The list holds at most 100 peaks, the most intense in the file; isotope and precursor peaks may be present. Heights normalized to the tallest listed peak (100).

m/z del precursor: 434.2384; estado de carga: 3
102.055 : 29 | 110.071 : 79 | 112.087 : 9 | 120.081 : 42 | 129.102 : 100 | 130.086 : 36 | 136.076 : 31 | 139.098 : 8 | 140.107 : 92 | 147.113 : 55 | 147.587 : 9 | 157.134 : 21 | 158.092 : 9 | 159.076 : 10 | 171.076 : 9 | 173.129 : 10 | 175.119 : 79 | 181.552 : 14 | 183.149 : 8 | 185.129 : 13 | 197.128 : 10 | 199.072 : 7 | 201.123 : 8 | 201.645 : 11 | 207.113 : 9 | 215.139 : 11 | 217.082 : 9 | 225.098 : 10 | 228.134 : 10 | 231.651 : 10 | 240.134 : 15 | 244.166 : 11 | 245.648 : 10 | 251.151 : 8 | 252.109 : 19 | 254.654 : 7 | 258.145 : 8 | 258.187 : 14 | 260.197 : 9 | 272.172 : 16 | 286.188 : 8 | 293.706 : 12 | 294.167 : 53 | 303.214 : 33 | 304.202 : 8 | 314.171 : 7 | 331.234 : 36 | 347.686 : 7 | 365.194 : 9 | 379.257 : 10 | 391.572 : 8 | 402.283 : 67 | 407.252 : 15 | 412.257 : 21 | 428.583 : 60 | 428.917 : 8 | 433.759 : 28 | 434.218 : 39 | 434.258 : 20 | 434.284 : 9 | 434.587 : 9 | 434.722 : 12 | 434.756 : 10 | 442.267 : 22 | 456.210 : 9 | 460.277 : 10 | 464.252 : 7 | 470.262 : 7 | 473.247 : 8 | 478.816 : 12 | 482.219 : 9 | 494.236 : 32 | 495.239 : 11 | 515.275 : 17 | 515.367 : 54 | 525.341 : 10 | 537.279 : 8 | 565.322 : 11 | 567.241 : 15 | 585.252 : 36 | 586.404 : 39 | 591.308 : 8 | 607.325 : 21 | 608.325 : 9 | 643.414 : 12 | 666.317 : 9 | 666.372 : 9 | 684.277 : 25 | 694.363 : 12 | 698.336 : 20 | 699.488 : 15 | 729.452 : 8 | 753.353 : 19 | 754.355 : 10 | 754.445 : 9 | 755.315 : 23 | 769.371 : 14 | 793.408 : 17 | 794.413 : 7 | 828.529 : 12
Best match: RHLTGEFEK[Propionyl]K (fairly confident, 90%)
Mods: propionylation on K9
Error: -0.1 ppm
Intensity explained: 30%
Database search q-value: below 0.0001
Source protein: GTP-binding nuclear protein Ran (RAN, P62826)
Measured neutral mass: 1299.693 Da
Residues whose order the peaks leave open: R1-H2
Peak annotations: 102.06 [imm(E)], 110.07 [imm(H)], 112.09 [imm(R-NH3)], 120.08 [imm(F)], 129.10 [y(1)-H2O], 130.09 [y(1)-NH3], 147.11 [y(1)], 147.59 [b(2)²⁺], 245.65 [b(4)-H2O²⁺], 254.65 [b(4)²⁺], 294.17 [b(2)], 331.23 [y(2)], 347.69 [b(6)²⁺], 379.26 [a(3)], 407.25 [b(3)], 442.27 [y(3)-H2O], 460.28 [y(3)], 565.32 [b(5)], 666.37 [a(6)], 694.36 [b(6)], 793.41 [y(6)], 794.41 [y(6) 13C]

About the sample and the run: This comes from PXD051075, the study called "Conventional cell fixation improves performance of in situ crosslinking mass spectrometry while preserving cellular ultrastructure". The study covers Escherichia coli and Homo sapiens. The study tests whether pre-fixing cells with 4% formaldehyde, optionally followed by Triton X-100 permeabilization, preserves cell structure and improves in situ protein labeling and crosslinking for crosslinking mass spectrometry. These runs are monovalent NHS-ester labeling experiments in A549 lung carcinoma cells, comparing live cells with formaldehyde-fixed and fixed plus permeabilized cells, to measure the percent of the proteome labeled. Experimental condition: strain: A549; material: cells; treatment: 4% formaldehyde fixation; dose: 1 mM labeling reagent; time: 30 min labeling; medium: Ham's F-12K with 10% FBS. The proteins were cleaved with trypsin. Fragmentation: HCD; instrument: Orbitrap Eclipse.